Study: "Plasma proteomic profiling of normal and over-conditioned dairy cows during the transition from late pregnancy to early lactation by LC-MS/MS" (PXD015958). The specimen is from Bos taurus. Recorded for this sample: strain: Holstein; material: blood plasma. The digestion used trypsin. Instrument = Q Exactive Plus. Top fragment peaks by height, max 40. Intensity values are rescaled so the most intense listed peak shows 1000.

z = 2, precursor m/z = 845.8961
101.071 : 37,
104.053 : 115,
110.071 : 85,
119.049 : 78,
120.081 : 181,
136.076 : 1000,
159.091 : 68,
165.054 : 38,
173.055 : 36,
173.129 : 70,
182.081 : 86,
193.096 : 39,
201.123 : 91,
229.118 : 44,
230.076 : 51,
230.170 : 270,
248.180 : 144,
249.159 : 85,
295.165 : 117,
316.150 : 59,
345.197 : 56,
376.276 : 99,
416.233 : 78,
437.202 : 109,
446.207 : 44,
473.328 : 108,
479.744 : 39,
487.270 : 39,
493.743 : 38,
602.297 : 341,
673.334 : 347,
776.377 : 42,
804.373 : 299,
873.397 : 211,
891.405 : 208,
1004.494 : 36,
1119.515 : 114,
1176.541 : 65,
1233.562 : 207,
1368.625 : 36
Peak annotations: 182.081 -> y1 | 295.165 -> y2 | 416.233 -> b2 | 487.270 -> b3 | 602.297 -> b4 | 673.334 -> b5 | 804.373 -> b6 | 891.405 -> b7 | 1004.494 -> b8 | 1119.515 -> b9 | 1176.541 -> b10 | 1233.562 -> b11 | 873.397 -> b7-H2O | 776.377 -> a6 | 173.055 -> internal DG | 173.129 -> internal SL-CO | 201.123 -> internal SL | 229.118 -> internal LD | 230.076 -> internal DGG | 316.150 -> internal SLD | 104.053 -> Imm-M | 136.076 -> Imm-Y | 230.170 -> whole tag
Candidate: (tmt)-GEADAMSLDGGYLY
Confidence: confident
Alternatives: none
Modifications: a TMT 6/10/11-plex tag on the N-terminus; Formula: C71[13C]4H112N15[15N]O26S; Monoisotopic mass: 1689.7759 Da; Error: +1.0 ppm; Protein: Serotransferrin (TF, Q29443); Protein positions: 406-419; Neutral mass: 1689.778 Da; Peptide ends: one end was not made by the enzyme; Order taken from the database: G1-E2